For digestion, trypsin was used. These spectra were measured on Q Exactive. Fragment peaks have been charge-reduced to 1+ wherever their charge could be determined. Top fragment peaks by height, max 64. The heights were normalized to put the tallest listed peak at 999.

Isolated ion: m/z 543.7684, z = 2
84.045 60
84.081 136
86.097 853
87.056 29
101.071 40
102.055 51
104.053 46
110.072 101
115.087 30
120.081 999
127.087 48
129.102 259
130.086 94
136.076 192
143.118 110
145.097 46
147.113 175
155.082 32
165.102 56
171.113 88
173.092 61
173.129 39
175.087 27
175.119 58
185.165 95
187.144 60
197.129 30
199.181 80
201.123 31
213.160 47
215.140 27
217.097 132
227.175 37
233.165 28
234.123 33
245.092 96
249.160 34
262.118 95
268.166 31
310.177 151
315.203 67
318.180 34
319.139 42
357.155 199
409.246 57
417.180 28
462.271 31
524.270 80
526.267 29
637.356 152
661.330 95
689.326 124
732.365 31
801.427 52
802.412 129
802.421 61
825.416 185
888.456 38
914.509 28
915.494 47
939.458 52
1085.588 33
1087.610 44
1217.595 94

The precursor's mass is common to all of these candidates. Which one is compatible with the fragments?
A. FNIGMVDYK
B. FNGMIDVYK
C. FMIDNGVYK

Option B. Counting the matched b and y ions gives 6 for A, 9 for B and 4 for C.

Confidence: 99%
Matched peaks:
84.081 Imm-K-NH3
86.097 Imm-L/I
87.056 Imm-N
104.053 Imm-M
120.081 Imm-F
129.102 y1-H2O
130.086 y1-NH3
136.076 Imm-Y
147.113 y1
234.123 a2
245.092 b2-NH3
262.118 b2
310.177 y2
319.139 b3
409.246 y3
417.180 int(GMID)
524.270 y4
637.356 y5
825.416 y7
939.458 y8